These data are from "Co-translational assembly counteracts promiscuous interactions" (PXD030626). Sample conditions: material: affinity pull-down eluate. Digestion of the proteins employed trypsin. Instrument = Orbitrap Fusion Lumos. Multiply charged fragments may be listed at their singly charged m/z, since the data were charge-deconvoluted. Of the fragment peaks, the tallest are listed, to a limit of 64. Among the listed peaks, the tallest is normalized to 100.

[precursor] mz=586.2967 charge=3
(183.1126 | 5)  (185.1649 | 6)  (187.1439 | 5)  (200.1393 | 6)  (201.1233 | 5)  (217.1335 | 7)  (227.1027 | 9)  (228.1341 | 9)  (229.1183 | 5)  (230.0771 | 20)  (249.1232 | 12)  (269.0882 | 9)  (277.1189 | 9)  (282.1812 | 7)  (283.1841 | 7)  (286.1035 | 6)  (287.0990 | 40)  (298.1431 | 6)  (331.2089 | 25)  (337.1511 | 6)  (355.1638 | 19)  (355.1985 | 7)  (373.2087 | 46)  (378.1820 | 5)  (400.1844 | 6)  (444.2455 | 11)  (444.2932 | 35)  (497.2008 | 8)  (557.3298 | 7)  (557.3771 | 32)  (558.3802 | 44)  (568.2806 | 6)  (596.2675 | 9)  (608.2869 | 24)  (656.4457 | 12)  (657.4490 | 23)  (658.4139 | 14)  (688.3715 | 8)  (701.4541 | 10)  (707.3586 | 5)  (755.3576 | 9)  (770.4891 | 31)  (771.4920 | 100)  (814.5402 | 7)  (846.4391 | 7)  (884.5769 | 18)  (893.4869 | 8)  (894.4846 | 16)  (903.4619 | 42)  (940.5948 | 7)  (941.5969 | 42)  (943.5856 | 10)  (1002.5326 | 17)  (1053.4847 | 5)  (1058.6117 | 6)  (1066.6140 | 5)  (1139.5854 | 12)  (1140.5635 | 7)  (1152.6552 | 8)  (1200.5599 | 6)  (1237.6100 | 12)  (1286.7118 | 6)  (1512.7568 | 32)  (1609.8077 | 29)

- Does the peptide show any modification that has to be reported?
  Negative.

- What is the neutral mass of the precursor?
  First m/z − 1.00728, then × 3: 1755.868 Da.

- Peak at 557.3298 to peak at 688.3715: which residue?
  Gap: 131.0417 | Match: methionine (M) | Residue mass: 131.0405

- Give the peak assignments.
  373.2087 y3 +PEK | 444.2455 y4 +A | 557.3298 y5 +L | 688.3715 y6 +M | 846.4391 y8 +SA | 903.4619 y9 +G | 1002.5326 y10 +V | 1139.5854 y11 +H | 1512.7568 y14 +MEL | 1609.8077 y15 +P | 755.3576 b6 | 378.1820 b6²⁺ | 1200.5599 b11 | 355.1985 y3-H2O | 217.1335 a2 | 282.1812 int LAP | 608.2869 int PMELH | 707.3586 int PMELHV

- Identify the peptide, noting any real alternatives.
  FPMELHVGSAMLAPEK - almost certain

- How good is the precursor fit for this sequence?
  Against the calculated m/z of 586.2969, the error is -0.3 ppm.